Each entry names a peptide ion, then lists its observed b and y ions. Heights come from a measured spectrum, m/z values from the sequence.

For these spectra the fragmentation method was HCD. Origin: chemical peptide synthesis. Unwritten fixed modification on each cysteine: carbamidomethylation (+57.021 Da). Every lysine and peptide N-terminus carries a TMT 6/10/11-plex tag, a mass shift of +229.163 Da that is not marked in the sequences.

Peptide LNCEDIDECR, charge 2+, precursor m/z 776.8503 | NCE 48
175.119,86% <y1>
335.150,100% <y2>
343.254,44% <b1>
457.297,37% <b2>
464.192,87% <y3>
579.219,10% <y4>
617.328,17% <b3>
692.303,30% <y5>
746.370,12% <b4>
807.330,6% <y6>
861.397,51% <b5>
1089.508,5% <b7>

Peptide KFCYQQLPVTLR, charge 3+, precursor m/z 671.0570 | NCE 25
175.119,43% <y1>
288.203,4% <y2>
293.190,7% <y5++>
294.218,12% <b1++>
349.732,1% <y6++>
367.752,9% <b2++>
389.251,5% <y3>
447.767,28% <b3++>
488.319,3% <y4>
529.299,19% <b4++>
585.372,58% <y5>
587.428,4% <b1>
593.328,48% <b5++>
657.357,100% <b6++>

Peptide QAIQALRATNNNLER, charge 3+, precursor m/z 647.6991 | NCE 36
175.119,100% <y1>
304.162,4% <y2>
358.229,26% <b1>
429.266,35% <b2>
505.819,9% <b7++>
531.289,9% <y4>
542.350,35% <b3>
636.344,9% <y11++>
645.331,9% <y5>
648.883,30% <b10++>
670.409,30% <b4>
705.904,26% <b11++>
741.446,22% <b5>
756.916,4% <y13++>
759.374,13% <y6>
762.926,43% <b12++>
792.434,17% <y14++>
819.468,9% <b13++>
854.530,4% <b6>
860.422,13% <y7>
883.989,30% <b14++>
931.459,17% <y8>

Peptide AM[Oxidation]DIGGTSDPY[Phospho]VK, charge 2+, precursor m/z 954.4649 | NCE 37
301.207,16% <b1>
376.276,46% <y1>
448.243,3% <b2>
475.344,12% <y2>
563.270,20% <b3>
676.354,5% <b4>
718.374,2% <y3>
733.375,1% <b5>
790.397,2% <b6>
815.427,100% <y4>
891.444,4% <b7>
930.453,5% <y5>
978.476,1% <b8>
1017.486,4% <y6>
1093.503,16% <b9>
1118.533,1% <y7>
1175.555,2% <y8>
1232.576,4% <y9>
1345.660,3% <y10>

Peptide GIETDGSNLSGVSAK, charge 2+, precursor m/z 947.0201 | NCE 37
287.192,34% <b1>
376.276,53% <y1>
400.276,33% <b2>
447.313,29% <y2>
529.318,49% <b3>
534.345,66% <y3>
630.366,16% <b4>
633.413,12% <y4>
690.435,34% <y5>
745.393,100% <b5>
777.467,43% <y6>
802.414,12% <b6>
889.446,16% <b7>
890.551,14% <y7>
1003.489,39% <b8>
1091.626,6% <y9>
1116.573,19% <b9>
1148.647,47% <y10>
1203.605,14% <b10>
1260.627,19% <b11>
1263.674,10% <y11>
1359.695,16% <b12>
1364.722,12% <y12>
1446.727,8% <b13>
1493.765,9% <y13>
1517.765,5% <b14>
1606.849,3% <y14>

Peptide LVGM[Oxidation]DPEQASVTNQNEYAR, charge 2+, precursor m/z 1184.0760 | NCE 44
175.119,39% <y1>
246.156,6% <y2>
343.254,100% <b1>
409.219,16% <y3>
442.323,32% <b2>
499.344,25% <b3>
538.262,8% <y4>
652.305,5% <y5>
761.406,6% <b5>
780.363,5% <y6>
894.406,6% <y7>
987.502,2% <b7>
995.454,4% <y8>
1094.522,4% <y9>
1181.555,4% <y10>
1252.592,4% <y11>
1380.650,3% <y12>
1606.746,9% <y14>